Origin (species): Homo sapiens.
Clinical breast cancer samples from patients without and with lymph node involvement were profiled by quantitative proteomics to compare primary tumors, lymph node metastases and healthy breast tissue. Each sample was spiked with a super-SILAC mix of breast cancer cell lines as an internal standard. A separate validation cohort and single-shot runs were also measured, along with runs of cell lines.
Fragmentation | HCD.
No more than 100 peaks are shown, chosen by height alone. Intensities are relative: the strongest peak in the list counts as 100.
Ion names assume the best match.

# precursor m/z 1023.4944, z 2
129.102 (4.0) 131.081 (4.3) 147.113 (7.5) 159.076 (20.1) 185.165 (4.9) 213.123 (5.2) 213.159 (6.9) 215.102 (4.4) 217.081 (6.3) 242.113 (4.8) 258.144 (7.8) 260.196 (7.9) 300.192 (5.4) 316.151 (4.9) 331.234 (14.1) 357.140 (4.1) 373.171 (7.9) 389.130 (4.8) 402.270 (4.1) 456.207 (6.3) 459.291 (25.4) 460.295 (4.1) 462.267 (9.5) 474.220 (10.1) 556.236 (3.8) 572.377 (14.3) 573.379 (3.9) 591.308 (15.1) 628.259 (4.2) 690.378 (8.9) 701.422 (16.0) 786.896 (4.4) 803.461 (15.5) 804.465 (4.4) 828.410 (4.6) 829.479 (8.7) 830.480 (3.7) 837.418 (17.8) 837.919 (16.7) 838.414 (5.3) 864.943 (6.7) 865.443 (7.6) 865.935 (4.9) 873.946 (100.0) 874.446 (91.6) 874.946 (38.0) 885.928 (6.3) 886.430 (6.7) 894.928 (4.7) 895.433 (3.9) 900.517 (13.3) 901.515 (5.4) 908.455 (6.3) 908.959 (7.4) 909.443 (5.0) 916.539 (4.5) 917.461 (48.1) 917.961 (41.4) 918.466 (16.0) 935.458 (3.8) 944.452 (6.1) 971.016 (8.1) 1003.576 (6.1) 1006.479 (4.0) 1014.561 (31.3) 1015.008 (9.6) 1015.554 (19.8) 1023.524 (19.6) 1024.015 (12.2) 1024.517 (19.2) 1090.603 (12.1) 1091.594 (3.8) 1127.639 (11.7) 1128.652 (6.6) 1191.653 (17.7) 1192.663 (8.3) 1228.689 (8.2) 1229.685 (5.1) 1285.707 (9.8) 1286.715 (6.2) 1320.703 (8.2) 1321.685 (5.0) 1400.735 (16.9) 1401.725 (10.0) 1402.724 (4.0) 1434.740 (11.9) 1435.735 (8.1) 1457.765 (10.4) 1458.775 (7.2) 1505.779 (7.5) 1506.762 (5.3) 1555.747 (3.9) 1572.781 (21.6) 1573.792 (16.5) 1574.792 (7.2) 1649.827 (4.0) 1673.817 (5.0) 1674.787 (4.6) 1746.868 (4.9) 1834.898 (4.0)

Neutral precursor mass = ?
The expression (m/z − 1.00728) × 2 evaluates to 2044.974 Da.

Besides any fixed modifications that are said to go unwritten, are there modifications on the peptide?
Yes, deamidation on N8.

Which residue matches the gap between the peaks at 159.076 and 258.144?
Here the gap is 99.068, a match for valine (V) with its residue mass of 99.068.

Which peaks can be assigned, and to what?
y1-H2O+ = 129.102, a2+ = 131.081, y1+ = 147.113, b2+ = 159.076, int. VD = 215.102, int. DT = 217.081, b3+ = 258.144, y2+ = 260.196, int. VDT = 316.151, y3+ = 331.234, b4+ = 373.171, int. DTDG = 389.130, y4+ = 402.270, b5-H2O+ = 456.207, y5+ = 459.291, y5+ isotope = 460.295, b5+ = 474.220, y6+ = 572.377, y6+ isotope = 573.379, b7-H2O+ = 628.259, y7+ = 701.422, y16++ = 786.896, y17-H2O++ = 828.410, y8+ = 829.479, y8+ isotope = 830.480, y17++ = 837.418, y17++ isotope = 837.919, y17++ 2nd isotope = 838.414, y18-H2O++ = 885.928, y18-H2O++ isotope = 886.430, y18++ = 894.928, y18++ isotope = 895.433, y9+ = 900.517, y9+ isotope = 901.515, y19-H2O++ = 935.458, y10+ = 1014.561, y11+ = 1127.639, y11+ isotope = 1128.652, y12+ = 1228.689, y12+ isotope = 1229.685, y13+ = 1285.707, y13+ isotope = 1286.715, y14+ = 1400.735, y15+ = 1457.765, y15+ isotope = 1458.775, y16-NH3+ = 1555.747, y16+ = 1572.781, y16+ isotope = 1573.792, y16+ 2nd isotope = 1574.792, y17+ = 1673.817

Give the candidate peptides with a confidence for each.
SAVDTDGN[+0.9840]GTINAQELGAALK
Certainty: 0.90
Not ruled out: none found

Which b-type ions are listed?
b2, b3, b4 and b5.

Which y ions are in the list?
y1, y2, y3, y4, y5, y6, y7, y8, y9, y10, y11, y12, y13, y14, y15, y16, y17 and y18.

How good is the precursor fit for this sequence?
Computed m/z 1023.5029, giving -8.3 ppm error.